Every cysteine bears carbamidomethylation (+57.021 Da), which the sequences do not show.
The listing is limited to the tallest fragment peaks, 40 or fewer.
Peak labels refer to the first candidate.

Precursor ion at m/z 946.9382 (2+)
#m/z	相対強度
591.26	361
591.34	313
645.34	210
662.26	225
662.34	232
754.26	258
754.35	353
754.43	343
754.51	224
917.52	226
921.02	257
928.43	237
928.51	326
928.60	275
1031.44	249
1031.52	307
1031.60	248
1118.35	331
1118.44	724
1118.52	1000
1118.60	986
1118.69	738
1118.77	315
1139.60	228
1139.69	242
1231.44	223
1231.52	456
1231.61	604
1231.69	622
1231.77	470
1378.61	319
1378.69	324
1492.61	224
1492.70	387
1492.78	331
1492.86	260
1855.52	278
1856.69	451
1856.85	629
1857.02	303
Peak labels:
591.26: y5+
754.35: y6+ +Y
917.52: y7+ +Y
1031.52: y8+ +N
1118.52: y9+ +S
1231.69: y10+ +I
1378.69: y11+ +F
1492.70: y12+ +N
662.34: b6+
1139.69: b10+
645.34: b6-NH3+
Assignment: SEAINFISNYYSDDVR, 99%
Molecular formula: C83H121N21O30
Theoretical neutral mass: 1891.8588 Da
Explained intensity: 28%
Bonds covered: 8 of 15
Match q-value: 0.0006
Neutral mass: 1891.862 Da
Order taken from the database: S1-I4, S12-R16

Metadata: Organisms in this study: Mycoplasmoides genitalium G37 and Mycoplasma mycoides subsp. capri str. GM12. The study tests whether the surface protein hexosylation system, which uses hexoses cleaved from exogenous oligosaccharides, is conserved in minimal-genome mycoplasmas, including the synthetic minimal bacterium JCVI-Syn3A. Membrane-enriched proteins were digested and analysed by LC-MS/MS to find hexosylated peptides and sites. Sample details: strain: JCVI-Syn3A; material: membrane-enriched cell fraction; genotype: synthetic minimal genome; medium: SP4 medium with 3 mg/mL maltose; time: stationary phase; extract: trypsin/Lys-C digest, C18 cleanup. Enzyme: trypsin. Spectrometer: LTQ Orbitrap Velos Pro. Fragment masses are of low resolution, good to about 0.5 m/z.